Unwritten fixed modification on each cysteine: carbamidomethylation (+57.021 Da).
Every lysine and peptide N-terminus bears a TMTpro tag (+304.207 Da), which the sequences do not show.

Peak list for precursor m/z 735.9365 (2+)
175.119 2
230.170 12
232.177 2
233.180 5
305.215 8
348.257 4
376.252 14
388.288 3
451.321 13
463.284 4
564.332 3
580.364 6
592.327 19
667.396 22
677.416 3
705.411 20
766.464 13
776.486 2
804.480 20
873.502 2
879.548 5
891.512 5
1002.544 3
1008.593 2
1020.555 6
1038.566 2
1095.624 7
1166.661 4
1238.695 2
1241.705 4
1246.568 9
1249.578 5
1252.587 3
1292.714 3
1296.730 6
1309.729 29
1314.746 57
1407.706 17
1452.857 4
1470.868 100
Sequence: ASEIVSEK - secure
PTMs: only the fixed ones | Calculated monoisotopic mass: 1469.8587 Da | Share of listed intensity explained: 63% | Cleavages seen: 7 of 7 | Measured neutral mass: 1469.858 Da | Order not shown by the fragments: none
Peak labels:
175.119 2 ?
230.170 12 ?
232.177 2 ?
233.180 5 ?
305.215 8 cleaved tag
348.257 4 a(1)+
376.252 14 b(1)+
388.288 3 ?
451.321 13 y(1)+
463.284 4 b(2)+
564.332 3 a(3)+
580.364 6 y(2)+
592.327 19 b(3)+
667.396 22 y(3)+
677.416 3 a(4)+
705.411 20 b(4)+
766.464 13 y(4)+
776.486 2 a(5)+
804.480 20 b(5)+
873.502 2 b(6)-H2O+
879.548 5 y(5)+
891.512 5 b(6)+
1002.544 3 b(7)-H2O+
1008.593 2 y(6)+
1020.555 6 b(7)+
1038.566 2 ?
1095.624 7 y(7)+
1166.661 4 ?
1238.695 2 ?
1241.705 4 ?
1246.568 9 ?
1249.578 5 ?
1252.587 3 ?
1292.714 3 ?
1296.730 6 ?
1309.729 29 ?
1314.746 57 ?
1407.706 17 ?
1452.857 4 ?
1470.868 100 precursor+

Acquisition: The sample material stems from Python bivittatus. Recorded for this sample: material: heart ventricle tissue; mixed: pooled feeding timepoints (TMT multiplex). Peptides were generated by digestion with trypsin. Data were collected on Q Exactive HF-X. These are deconvoluted peaks, so an ion of higher charge, the precursor included, can appear at its 1+ m/z.